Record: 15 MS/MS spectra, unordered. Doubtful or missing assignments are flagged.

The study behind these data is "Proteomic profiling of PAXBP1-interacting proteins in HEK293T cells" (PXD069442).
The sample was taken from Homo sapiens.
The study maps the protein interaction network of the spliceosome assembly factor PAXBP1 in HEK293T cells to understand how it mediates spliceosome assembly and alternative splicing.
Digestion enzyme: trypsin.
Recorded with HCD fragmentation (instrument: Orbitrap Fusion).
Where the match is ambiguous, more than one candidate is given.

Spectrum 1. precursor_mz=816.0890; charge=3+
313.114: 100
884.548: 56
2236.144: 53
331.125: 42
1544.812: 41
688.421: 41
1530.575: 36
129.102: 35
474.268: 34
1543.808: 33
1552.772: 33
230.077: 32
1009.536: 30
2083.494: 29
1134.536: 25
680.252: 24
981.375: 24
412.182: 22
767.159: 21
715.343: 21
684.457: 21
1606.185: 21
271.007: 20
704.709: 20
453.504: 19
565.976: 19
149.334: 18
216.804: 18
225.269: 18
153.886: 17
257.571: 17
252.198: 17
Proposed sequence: DNTVPFKTPSNEMTPVTIDLVK (low, 60%)
Fragment assignments:
313.114 → b3-H2O
884.548 → y8
331.125 → b3
1544.812 → y14+i
688.421 → y6
129.102 → y1-H2O
474.268 → int. PFKT
1543.808 → y14
230.077 → b2
412.182 → b4-H2O

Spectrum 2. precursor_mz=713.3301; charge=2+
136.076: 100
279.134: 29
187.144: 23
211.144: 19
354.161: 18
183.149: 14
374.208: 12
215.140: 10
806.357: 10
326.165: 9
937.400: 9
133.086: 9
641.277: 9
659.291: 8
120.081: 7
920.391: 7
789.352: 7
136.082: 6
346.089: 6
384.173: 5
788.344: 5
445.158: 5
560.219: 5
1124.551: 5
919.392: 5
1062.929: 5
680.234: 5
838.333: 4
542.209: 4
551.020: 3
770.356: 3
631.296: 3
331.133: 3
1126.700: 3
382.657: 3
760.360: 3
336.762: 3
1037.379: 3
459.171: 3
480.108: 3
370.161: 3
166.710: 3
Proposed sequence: TLDDDVFMPLYP (high, 99%)
From protein: PAX3- and PAX7-binding protein 1 (PAXBP1, Q9Y5B6) | Species: Homo sapiens | Specificity: one end was not made by the enzyme
Fragment assignments:
136.076 → immonium Y
279.134 → y2
187.144 → a2
211.144 → int. PL
183.149 → int. PL-CO
374.208 → y3-H2O
215.140 → b2
806.357 → b7
937.400 → b8
641.277 → b6-H2O
659.291 → b6
120.081 → immonium F
346.089 → int. DDD
788.344 → b7-H2O
445.158 → int. DDDV
560.219 → b5
919.392 → b8-H2O
542.209 → b5-H2O
631.296 → a6
459.171 → int. LDDD

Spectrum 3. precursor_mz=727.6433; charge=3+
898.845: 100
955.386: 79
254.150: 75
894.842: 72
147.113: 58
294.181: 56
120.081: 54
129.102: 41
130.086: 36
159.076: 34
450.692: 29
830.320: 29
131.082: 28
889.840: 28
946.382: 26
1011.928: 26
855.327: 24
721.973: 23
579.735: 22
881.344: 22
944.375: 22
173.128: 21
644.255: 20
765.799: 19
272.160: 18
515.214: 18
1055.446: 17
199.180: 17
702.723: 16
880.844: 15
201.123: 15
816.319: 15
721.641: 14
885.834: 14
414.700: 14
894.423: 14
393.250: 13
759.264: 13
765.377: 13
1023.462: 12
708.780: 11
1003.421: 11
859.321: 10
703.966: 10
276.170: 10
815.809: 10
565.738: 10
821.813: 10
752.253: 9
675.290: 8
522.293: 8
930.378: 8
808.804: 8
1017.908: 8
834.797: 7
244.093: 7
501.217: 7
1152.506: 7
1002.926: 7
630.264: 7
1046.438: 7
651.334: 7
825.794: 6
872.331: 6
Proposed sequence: ASLLSFQDEEEENEEVFK with a calcium ion in place of two protons (+37.947 Da); the site is not settled (fairly high, 90%)
From protein: PAX3- and PAX7-binding protein 1 (PAXBP1, Q9Y5B6) | Species: Homo sapiens
Fragment assignments:
898.845 → y14²⁺
955.386 → y15²⁺
254.150 → b3-H2O
147.113 → y1
294.181 → y2
120.081 → immonium F
129.102 → y1-H2O
130.086 → y1-NH3
159.076 → b2
131.082 → a2
889.840 → y14-H2O²⁺
946.382 → y15-H2O²⁺
1011.928 → y16²⁺
855.327 → y13²⁺
721.973 → precursor-NH3³⁺
173.128 → int. SL-CO
272.160 → b3
1055.446 → y17²⁺
201.123 → int. SL
721.641 → precursor-H2O³⁺
894.423 → y7
393.250 → y3
765.377 → y6
1023.462 → y8
1003.421 → y16-NH3²⁺
703.966 → y17³⁺
276.170 → y2-H2O
522.293 → y4
244.093 → int. QD
1152.506 → y9
1002.926 → y16-H2O²⁺
1046.438 → y17-H2O²⁺
651.334 → y5

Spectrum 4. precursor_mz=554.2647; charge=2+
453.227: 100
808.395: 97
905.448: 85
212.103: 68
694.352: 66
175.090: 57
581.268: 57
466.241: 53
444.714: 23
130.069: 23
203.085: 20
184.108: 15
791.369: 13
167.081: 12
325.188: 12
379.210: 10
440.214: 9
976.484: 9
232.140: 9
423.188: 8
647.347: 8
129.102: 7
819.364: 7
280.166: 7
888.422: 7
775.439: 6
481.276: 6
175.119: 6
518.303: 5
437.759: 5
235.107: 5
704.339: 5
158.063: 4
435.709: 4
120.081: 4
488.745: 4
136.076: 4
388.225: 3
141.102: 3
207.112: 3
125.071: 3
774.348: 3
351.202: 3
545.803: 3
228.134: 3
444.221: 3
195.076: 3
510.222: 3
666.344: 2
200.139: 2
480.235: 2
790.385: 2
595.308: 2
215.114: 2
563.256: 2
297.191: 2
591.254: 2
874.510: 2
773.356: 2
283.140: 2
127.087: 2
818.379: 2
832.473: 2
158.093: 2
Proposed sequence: MAPNLDSFGR (high, 99%)
From protein: PAX3- and PAX7-binding protein 1 (PAXBP1, Q9Y5B6) | Species: Homo sapiens | Specificity: one end was not made by the enzyme
Fragment assignments:
453.227 → y8²⁺
808.395 → y7
905.448 → y8
212.103 → int. PN
694.352 → y6
175.090 → a2
581.268 → y5
466.241 → y4
444.714 → y8-NH3²⁺
203.085 → b2
184.108 → int. PN-CO
791.369 → y7-NH3
325.188 → int. PNL
379.210 → y3
440.214 → int. PNLD
976.484 → y9
232.140 → y2
888.422 → y8-NH3
175.119 → y1
235.107 → int. SF
120.081 → immonium F
488.745 → y9²⁺
207.112 → int. SF-CO
228.134 → int. NL
444.221 → y8-H2O²⁺
200.139 → int. NL-CO
480.235 → y9-NH3²⁺
790.385 → y7-H2O
215.114 → y2-NH3
563.256 → y5-H2O
283.140 → int. APN
158.093 → y1-NH3

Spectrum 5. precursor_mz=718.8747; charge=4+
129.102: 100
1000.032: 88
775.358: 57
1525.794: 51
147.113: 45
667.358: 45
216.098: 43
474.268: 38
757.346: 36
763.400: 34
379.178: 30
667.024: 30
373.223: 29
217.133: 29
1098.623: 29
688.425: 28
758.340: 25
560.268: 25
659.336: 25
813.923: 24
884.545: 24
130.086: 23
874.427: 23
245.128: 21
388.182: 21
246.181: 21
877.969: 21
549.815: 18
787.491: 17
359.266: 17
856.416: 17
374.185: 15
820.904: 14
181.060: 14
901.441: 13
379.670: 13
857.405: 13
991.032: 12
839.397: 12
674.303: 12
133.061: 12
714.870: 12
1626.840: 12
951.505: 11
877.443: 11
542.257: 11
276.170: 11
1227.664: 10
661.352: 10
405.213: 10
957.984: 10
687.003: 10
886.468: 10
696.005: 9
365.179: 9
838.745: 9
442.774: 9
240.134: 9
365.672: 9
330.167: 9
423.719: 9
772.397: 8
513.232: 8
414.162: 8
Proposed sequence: SQKTDNTVPFKTPSNEMT[Dehydrated]PVTIDLVK (medium, 80%)
Fragment assignments:
129.102 → y1-H2O
1000.032 → y18²⁺
775.358 → b7
1525.794 → y14
147.113 → y1
667.358 → y18³⁺+i
216.098 → b2
474.268 → int. PFKT
757.346 → b7-H2O
763.400 → y14²⁺
379.178 → b7-H2O²⁺
667.024 → y18³⁺
373.223 → int. PFK
217.133 → int. PF-CO
1098.623 → y10
688.425 → y6
560.268 → b5
813.923 → y15²⁺
884.545 → y8
130.086 → y1-NH3
874.427 → b8
245.128 → int. PF
388.182 → b7²⁺
246.181 → y2
877.969 → y16²⁺
549.815 → y10²⁺
787.491 → y7
359.266 → y3
856.416 → b8-H2O
379.670 → b7-NH3²⁺
857.405 → b8-NH3
991.032 → y18-H2O²⁺
714.870 → y13²⁺
1626.840 → y15
951.505 → y17²⁺
542.257 → b5-H2O
276.170 → int. FK
1227.664 → y11
886.468 → y24³⁺
696.005 → b19³⁺
838.745 → b23³⁺
442.774 → y8²⁺
330.167 → int. TID

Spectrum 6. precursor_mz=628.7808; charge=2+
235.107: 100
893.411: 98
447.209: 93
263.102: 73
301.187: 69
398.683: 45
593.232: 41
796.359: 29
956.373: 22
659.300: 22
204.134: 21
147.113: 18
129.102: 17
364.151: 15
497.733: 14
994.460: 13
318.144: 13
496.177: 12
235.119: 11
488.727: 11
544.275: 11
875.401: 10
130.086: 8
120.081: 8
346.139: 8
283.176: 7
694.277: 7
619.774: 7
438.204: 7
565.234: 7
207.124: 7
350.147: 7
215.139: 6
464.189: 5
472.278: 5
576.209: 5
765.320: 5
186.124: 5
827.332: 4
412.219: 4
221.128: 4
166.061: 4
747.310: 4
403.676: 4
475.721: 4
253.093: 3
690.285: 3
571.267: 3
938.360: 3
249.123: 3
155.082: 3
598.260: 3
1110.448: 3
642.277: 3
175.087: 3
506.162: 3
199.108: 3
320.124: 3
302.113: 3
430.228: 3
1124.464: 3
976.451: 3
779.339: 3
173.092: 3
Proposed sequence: DFTPHDNEPGK (high, 99%)
From protein: PAX3- and PAX7-binding protein 1 (PAXBP1, Q9Y5B6) | Species: Homo sapiens | Specificity: one end was not made by the enzyme
Fragment assignments:
235.107 → a2
893.411 → y8
447.209 → y8²⁺
263.102 → b2
301.187 → y3
398.683 → y7²⁺
593.232 → int. PHDNE
796.359 → y7
956.373 → b8
659.300 → y6
204.134 → y2
147.113 → y1
129.102 → y1-H2O
364.151 → b3
497.733 → y9²⁺
994.460 → y9
496.177 → int. HDNE
235.119 → int. PH
488.727 → y9-H2O²⁺
544.275 → y5
875.401 → y8-H2O
130.086 → y1-NH3
120.081 → immonium F
346.139 → b3-H2O
283.176 → y3-H2O
619.774 → precursor-H2O²⁺
438.204 → y8-H2O²⁺
207.124 → int. PH-CO
350.147 → int. PHD
464.189 → int. PHDN
186.124 → y2-H2O
827.332 → b7
412.219 → y4-H2O
221.128 → int. FT-CO
253.093 → int. HD
690.285 → int. PHDNEP
571.267 → y10²⁺
938.360 → b8-H2O
249.123 → int. FT
155.082 → int. PG
598.260 → b5
1110.448 → b10
642.277 → y6-NH3
199.108 → int. TP
430.228 → y4
976.451 → y9-H2O
779.339 → y7-NH3

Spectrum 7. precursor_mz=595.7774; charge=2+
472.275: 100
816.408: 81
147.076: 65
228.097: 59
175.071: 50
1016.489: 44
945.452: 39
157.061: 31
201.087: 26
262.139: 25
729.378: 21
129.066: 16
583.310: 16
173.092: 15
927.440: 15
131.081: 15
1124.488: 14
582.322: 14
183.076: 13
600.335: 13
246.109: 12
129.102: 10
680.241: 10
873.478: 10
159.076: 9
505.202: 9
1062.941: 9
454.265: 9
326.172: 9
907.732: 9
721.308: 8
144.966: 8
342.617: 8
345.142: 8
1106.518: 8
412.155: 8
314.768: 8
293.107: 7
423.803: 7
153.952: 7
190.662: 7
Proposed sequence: SSAESEQPLDK (high, 99%)
From protein: PAX3- and PAX7-binding protein 1 (PAXBP1, Q9Y5B6) | Species: Homo sapiens | Specificity: one end was not made by the enzyme
Fragment assignments:
472.275 → y4
816.408 → y7
147.076 → a2
228.097 → b3-H2O
175.071 → b2
1016.489 → y9
945.452 → y8
157.061 → b2-H2O
201.087 → int. AE
262.139 → y2
729.378 → y6
583.310 → y5-NH3
173.092 → int. AE-CO
927.440 → y8-H2O
131.081 → int. SA-CO
582.322 → y5-H2O
183.076 → int. AE-H2O
600.335 → y5
246.109 → b3
129.102 → y1-H2O
159.076 → int. SA
454.265 → y4-H2O
326.172 → int. PLD
345.142 → int. SEQ

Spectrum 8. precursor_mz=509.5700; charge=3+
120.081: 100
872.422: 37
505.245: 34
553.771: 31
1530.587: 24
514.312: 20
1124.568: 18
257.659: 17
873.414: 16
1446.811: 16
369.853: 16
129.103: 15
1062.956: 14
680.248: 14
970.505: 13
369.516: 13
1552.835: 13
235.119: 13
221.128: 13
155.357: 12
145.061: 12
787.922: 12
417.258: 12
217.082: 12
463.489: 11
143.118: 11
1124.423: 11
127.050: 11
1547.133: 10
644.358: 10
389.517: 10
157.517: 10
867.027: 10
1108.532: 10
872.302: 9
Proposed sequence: GDFTPHDNEPGKGR (fairly high, 90%)
From protein: PAX3- and PAX7-binding protein 1 (PAXBP1, Q9Y5B6) | Species: Homo sapiens | Specificity: one end was not made by the enzyme
Fragment assignments:
120.081 → immonium F
872.422 → y8
505.245 → y9²⁺
553.771 → y10²⁺
514.312 → y5
257.659 → y5²⁺
235.119 → int. PH
145.061 → a2
417.258 → y4

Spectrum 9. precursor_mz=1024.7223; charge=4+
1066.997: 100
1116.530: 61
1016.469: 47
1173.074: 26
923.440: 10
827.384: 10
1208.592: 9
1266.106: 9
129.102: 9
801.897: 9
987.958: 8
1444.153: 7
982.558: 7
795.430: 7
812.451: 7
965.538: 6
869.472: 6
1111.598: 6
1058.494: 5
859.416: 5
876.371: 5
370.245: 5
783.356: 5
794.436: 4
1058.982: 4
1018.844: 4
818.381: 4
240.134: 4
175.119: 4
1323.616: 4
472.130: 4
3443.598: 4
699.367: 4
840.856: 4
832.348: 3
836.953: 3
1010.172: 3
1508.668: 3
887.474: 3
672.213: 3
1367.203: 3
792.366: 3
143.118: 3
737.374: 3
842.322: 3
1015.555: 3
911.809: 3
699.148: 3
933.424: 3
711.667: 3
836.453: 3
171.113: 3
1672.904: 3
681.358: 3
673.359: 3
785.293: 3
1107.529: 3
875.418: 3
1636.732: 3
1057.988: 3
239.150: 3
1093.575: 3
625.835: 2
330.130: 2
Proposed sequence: QKIAEEIGIEGS[Phospho]DDDALVTGEQDEELSRWEQEQIR (fairly high, 95%)
From protein: PAX3- and PAX7-binding protein 1 (PAXBP1, Q9Y5B6) | Species: Homo sapiens
Fragment assignments:
1066.997 → y17²⁺
1116.530 → y18²⁺
1016.469 → y16²⁺
1173.074 → y19²⁺
923.440 → y14²⁺
827.384 → b16-H3PO4²⁺
1208.592 → y20²⁺
1266.106 → y21²⁺
801.897 → y12²⁺
987.958 → y15²⁺
1444.153 → y25-H3PO4²⁺
982.558 → b9
795.430 → b7-NH3
812.451 → b7
965.538 → b9-NH3
869.472 → b8
1111.598 → b10
1058.494 → y17-H2O²⁺+i
859.416 → y13²⁺
876.371 → b16²⁺
370.245 → b3
794.436 → b7-H2O
240.134 → b2-NH3
175.119 → y1
1323.616 → y22²⁺
699.367 → b6
840.856 → b15²⁺
832.348 → b15-NH3²⁺
1508.668 → y26-H3PO4²⁺
143.118 → int. IG-CO
737.374 → y11²⁺
711.667 → y17³⁺
171.113 → int. IG
681.358 → b6-H2O
673.359 → y5
1107.529 → y18-H2O²⁺
1057.988 → y17-H2O²⁺
239.150 → b2-H2O
330.130 → int. AEE

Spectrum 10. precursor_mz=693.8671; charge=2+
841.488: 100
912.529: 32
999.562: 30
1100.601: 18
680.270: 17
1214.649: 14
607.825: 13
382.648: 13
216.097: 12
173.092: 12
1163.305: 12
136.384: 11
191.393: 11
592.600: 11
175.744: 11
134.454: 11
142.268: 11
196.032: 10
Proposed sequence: ATNTSAPDLKNVR (fairly high, 90%)
From protein: Microtubule-associated protein 4 (MAP4, P27816) | Species: Homo sapiens | Specificity: one end was not made by the enzyme
Fragment assignments:
841.488 → y7
912.529 → y8
999.562 → y9
1100.601 → y10
1214.649 → y11
607.825 → y11²⁺
216.097 → int. TN
173.092 → b2

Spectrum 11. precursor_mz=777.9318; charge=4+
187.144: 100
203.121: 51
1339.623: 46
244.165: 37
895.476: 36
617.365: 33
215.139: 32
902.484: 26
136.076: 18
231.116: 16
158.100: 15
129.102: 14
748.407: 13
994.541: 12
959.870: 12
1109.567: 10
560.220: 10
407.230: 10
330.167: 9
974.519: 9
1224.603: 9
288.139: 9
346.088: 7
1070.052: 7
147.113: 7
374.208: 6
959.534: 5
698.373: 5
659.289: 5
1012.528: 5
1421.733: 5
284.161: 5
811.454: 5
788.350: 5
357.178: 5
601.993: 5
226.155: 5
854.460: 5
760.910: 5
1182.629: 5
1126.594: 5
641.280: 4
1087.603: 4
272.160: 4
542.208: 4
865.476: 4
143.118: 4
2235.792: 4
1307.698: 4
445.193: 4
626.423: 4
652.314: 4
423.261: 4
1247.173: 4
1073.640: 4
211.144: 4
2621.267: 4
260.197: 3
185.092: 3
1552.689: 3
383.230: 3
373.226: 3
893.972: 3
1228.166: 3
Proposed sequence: MVGITLKLIN[Deamidated]GYPSVVNAENKNTQVYLK with an M+1 precursor (medium, 75%) / MVGITLKLINGYPSVVNAENKNTQVYLK with an M+2 precursor (very low, 15%)
From protein: PAX3- and PAX7-binding protein 1 (PAXBP1, Q9Y5B6) | Species: Homo sapiens
Fragment assignments, taking the likeliest candidate:
203.121 → a2
902.484 → y16²⁺
136.076 → immonium Y
231.116 → b2
129.102 → y1-H2O
748.407 → b21³⁺
959.870 → y26³⁺
288.139 → b3
1070.052 → y19²⁺
147.113 → y1
1012.528 → y18²⁺
1421.733 → y12
284.161 → int. PSV
601.993 → y16³⁺
760.910 → y13²⁺
1126.594 → y20²⁺
272.160 → int. GIT
865.476 → y7
1307.698 → y11
423.261 → y3
1247.173 → y22²⁺
260.197 → y2
383.230 → int. PSVV
893.972 → y16-NH3²⁺

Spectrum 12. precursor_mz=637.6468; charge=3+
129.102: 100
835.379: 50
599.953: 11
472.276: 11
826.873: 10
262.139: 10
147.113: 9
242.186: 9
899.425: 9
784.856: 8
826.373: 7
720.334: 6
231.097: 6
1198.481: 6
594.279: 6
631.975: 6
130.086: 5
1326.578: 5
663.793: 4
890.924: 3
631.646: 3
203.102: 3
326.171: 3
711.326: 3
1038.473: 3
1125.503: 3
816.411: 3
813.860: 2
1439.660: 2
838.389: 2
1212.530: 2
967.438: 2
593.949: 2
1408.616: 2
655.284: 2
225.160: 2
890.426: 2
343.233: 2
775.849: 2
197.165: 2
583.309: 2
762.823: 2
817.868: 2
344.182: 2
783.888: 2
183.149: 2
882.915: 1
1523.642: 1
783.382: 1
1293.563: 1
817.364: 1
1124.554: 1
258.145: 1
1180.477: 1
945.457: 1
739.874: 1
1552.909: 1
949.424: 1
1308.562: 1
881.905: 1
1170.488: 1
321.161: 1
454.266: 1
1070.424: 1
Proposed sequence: IKTELNSSAESEQPLDK plus a sodium ion in place of a proton (+21.982 Da), site not determined (fairly high, 90%)
From protein: PAX3- and PAX7-binding protein 1 (PAXBP1, Q9Y5B6) | Species: Homo sapiens
Fragment assignments:
129.102 → y1-H2O
835.379 → y15²⁺
599.953 → y16³⁺
472.276 → b4
826.873 → y15-NH3²⁺
262.139 → y2
147.113 → y1
242.186 → b2
899.425 → y16²⁺
784.856 → y14²⁺
826.373 → y15-H2O²⁺
720.334 → b13²⁺
231.097 → int. TE
631.975 → precursor-NH3³⁺
130.086 → y1-NH3
1326.578 → y12
663.793 → y12²⁺
890.924 → y16-H2O²⁺+i
631.646 → precursor-H2O³⁺
203.102 → int. TE-CO
326.171 → int. PLD
711.326 → b13-H2O²⁺
1038.473 → y9
1125.503 → y10
816.411 → y7
1439.660 → b13
1212.530 → y11
967.438 → y8
655.284 → y12-NH3²⁺
225.160 → b2-NH3
890.426 → y16-H2O²⁺
343.233 → b3
775.849 → y14-H2O²⁺
583.309 → y5-NH3
344.182 → int. TEL
882.915 → b16²⁺
949.424 → y8-H2O
1308.562 → y12-H2O
454.266 → b4-H2O

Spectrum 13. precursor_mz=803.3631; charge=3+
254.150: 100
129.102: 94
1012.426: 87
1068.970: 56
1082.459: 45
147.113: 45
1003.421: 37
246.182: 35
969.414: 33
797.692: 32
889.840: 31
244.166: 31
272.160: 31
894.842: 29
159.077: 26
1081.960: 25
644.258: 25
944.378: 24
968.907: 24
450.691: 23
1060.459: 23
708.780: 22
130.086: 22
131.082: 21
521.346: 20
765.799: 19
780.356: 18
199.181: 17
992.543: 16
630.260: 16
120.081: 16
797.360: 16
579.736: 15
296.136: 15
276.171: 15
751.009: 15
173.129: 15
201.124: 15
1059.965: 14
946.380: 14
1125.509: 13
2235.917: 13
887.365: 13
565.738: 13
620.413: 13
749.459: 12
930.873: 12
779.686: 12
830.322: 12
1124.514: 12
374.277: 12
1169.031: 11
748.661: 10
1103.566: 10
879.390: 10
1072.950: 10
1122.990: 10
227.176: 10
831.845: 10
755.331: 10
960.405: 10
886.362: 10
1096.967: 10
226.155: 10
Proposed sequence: ASLLSFQDEEEENEEVFKVK and a calcium ion in place of two protons (+37.947 Da), position not fixed by the fragments (fairly high, 90%)
From protein: PAX3- and PAX7-binding protein 1 (PAXBP1, Q9Y5B6) | Species: Homo sapiens
Fragment assignments:
254.150 → b3-H2O
129.102 → y1-H2O
1012.426 → y16²⁺
1068.970 → y17²⁺
1082.459 → b18²⁺+i
147.113 → y1
1003.421 → y16-H2O²⁺
246.182 → y2
969.414 → y15²⁺+i
797.692 → precursor-NH3³⁺
244.166 → a3
272.160 → b3
159.077 → b2
1081.960 → b18²⁺
968.907 → y15²⁺
1060.459 → y17-NH3²⁺
130.086 → y1-NH3
131.082 → a2
521.346 → y4
199.181 → int. LL-CO
992.543 → y8
120.081 → immonium F
797.360 → precursor-H2O³⁺
276.171 → int. FK
173.129 → int. SL-CO
201.124 → int. SL
1059.965 → y17-H2O²⁺
1125.509 → y18²⁺
620.413 → y5
749.459 → y6
779.686 → y19³⁺
374.277 → y3
1169.031 → y19²⁺
1103.566 → y9-H2O
1072.950 → b18-H2O²⁺
1122.990 → b19-NH3²⁺
227.176 → int. LL
960.405 → y15-NH3²⁺

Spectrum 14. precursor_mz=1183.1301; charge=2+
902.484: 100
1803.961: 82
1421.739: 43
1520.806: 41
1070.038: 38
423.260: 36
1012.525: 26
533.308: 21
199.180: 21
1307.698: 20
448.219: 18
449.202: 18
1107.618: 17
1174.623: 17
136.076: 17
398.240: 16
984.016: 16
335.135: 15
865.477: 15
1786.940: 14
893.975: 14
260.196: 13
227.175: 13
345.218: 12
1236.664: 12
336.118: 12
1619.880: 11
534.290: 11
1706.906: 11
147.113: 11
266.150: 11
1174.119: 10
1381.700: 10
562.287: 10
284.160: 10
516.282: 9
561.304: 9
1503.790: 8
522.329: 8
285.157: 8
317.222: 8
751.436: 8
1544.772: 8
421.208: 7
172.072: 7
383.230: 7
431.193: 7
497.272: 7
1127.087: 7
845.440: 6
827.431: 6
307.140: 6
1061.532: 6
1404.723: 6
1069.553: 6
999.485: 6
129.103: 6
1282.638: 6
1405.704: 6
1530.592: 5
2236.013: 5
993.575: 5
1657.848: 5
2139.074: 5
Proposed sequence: LIN[Deamidated]GYPSVVNAENKNTQVYLK (fairly high, 90%) / LINGYPSVVNAENKNTQVYLK with an M+1 precursor (very low, 5%)
From protein: PAX3- and PAX7-binding protein 1 (PAXBP1, Q9Y5B6) | Species: Homo sapiens
Fragment assignments, taking the likeliest candidate:
902.484 → y16²⁺
1803.961 → y16
1421.739 → y12
1520.806 → y13
1070.038 → y19²⁺
423.260 → y3
1012.525 → y18²⁺
199.180 → a2
1307.698 → y11
449.202 → int. IN[Deamidated]GY
1107.618 → y9
1174.623 → precursor-H2O²⁺+i
136.076 → immonium Y
984.016 → y17²⁺
865.477 → y7
1786.940 → y16-NH3
893.975 → y16-NH3²⁺
260.196 → y2
227.175 → b2
1236.664 → y10
336.118 → int. N[Deamidated]GY
1619.880 → y14
534.290 → a5
1706.906 → y15
147.113 → y1
266.150 → int. PSV-H2O
1174.119 → precursor-H2O²⁺
562.287 → b5
284.160 → int. PSV
1503.790 → y13-NH3
522.329 → y4
285.157 → int. VNA
751.436 → y6
383.230 → int. PSVV
497.272 → int. PSVVN
845.440 → b8
827.431 → b8-H2O
1061.532 → y19-NH3²⁺
1404.723 → y12-NH3
129.103 → y1-H2O
993.575 → y8
2139.074 → y19

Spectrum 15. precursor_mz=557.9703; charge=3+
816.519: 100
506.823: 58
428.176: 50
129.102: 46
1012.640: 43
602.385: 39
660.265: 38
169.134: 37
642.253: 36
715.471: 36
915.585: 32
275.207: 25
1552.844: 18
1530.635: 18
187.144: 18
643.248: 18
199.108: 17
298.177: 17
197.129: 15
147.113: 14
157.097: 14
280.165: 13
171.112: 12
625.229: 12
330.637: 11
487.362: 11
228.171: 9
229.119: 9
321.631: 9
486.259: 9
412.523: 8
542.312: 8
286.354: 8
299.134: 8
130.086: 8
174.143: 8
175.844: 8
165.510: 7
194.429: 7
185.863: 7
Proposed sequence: PSNEMTPVTIDLVKK (high, 99%)
From protein: PAX3- and PAX7-binding protein 1 (PAXBP1, Q9Y5B6) | Species: Homo sapiens | Specificity: one end was not made by the enzyme
Fragment assignments:
816.519 → y7
506.823 → y9²⁺
428.176 → b4
129.102 → y1-H2O
1012.640 → y9
602.385 → y5
660.265 → b6
169.134 → int. PV-CO
642.253 → b6-H2O
715.471 → y6
915.585 → y8
275.207 → y2
199.108 → int. TP
298.177 → int. TPV
197.129 → int. PV
147.113 → y1
157.097 → a2
280.165 → int. TPV-H2O
171.112 → int. TP-CO
487.362 → y4
228.171 → int. VK
229.119 → int. ID
299.134 → b3
130.086 → y1-NH3